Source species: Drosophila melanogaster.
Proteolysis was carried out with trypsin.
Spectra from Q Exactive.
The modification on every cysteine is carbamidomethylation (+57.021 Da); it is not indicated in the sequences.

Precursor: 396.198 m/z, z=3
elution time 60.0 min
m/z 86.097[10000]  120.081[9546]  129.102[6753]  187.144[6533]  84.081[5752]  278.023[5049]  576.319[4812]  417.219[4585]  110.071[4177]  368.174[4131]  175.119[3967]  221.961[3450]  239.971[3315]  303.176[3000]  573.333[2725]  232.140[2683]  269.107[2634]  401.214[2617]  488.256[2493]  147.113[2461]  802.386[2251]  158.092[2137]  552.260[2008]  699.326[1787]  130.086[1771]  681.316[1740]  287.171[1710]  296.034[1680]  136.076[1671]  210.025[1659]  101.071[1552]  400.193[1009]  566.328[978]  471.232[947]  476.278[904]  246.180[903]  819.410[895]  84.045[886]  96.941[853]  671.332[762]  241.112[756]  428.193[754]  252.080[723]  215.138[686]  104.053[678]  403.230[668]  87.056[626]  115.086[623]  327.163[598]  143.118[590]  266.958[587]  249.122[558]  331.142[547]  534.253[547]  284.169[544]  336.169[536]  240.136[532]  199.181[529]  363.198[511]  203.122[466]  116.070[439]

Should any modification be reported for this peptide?
No modifications to list.

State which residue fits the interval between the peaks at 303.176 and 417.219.
A gap of 114.043 fits asparagine (N), residue mass 114.043.

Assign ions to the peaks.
{"Imm-N": 87.06, "Imm-M": 104.05, "Imm-H": 110.07, "Imm-F": 120.08, "y(1)-NH3": 158.09, "y(1)": 175.12, "a(2)": 203.12, "y(2)": 232.14, "y(3)": 303.18, "b(3)": 368.17, "y(4)-NH3": 400.19, "y(4)": 417.22, "y(5)-NH3": 471.23, "y(5)": 488.26, "b(5)-H2O": 534.25, "b(5)": 552.26, "a(6)": 671.33, "b(6)-H2O": 681.32, "b(6)": 699.33, "y(8)-NH3": 802.39, "y(8)": 819.41}

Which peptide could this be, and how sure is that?
1. VMHPSFANAGR (prob. 99%)

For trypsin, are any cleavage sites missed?
Missed sites: 0.